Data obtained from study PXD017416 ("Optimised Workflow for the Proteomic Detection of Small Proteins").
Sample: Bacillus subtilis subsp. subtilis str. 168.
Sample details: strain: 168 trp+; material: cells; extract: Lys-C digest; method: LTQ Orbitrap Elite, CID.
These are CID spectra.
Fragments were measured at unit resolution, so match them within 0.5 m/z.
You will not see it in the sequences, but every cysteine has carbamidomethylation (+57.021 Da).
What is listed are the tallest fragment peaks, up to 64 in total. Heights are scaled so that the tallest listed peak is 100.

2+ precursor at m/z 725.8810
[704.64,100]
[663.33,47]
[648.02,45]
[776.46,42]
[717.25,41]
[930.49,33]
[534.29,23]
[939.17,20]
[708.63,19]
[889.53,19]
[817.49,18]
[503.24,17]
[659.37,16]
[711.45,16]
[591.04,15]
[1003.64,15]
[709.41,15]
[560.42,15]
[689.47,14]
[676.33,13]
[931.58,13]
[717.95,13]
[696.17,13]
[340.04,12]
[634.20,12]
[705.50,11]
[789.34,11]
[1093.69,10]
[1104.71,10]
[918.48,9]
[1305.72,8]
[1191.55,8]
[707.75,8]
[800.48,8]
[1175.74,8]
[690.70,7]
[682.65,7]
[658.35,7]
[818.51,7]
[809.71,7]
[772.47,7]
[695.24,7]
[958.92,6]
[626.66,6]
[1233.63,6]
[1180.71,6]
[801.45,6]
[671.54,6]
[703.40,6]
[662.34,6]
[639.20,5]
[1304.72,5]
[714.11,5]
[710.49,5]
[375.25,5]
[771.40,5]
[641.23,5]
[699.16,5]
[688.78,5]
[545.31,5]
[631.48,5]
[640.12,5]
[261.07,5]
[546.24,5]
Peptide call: [Carbamyl]-INSYLQEGKVEK
Confidence: 90%
Close rivals: -
Modifications: carbamylation on the N-terminus
Formula: C63H103N17O22
Calculated monoisotopic mass: 1449.7464 Da
Mass error: +0.7 ppm
Matched intensity: 33%
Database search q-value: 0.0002
Protein: Flagellar protein FliL (fliL, P23452)
Location: 120-131
Species: Bacillus subtilis
Order taken from the database: G8-K9
Peak annotations: 340.04 -> b3-H2O+ | 375.25 -> y3+ | 503.24 -> y4+ or b4-H2O+ | 560.42 -> y5+ | 591.04 -> y10++ | 634.20 -> b5+ | 648.02 -> y11++ | 689.47 -> y6+ | 717.25 -> p-H2O++ | 800.48 -> y7-NH3+ | 817.49 -> y7+ | 818.51 -> y7+ iso1 | 930.49 -> y8+ | 931.58 -> y8+ iso1 | 1093.69 -> y9+ | 1175.74 -> b10+ | 1180.71 -> y10+ | 1304.72 -> b11+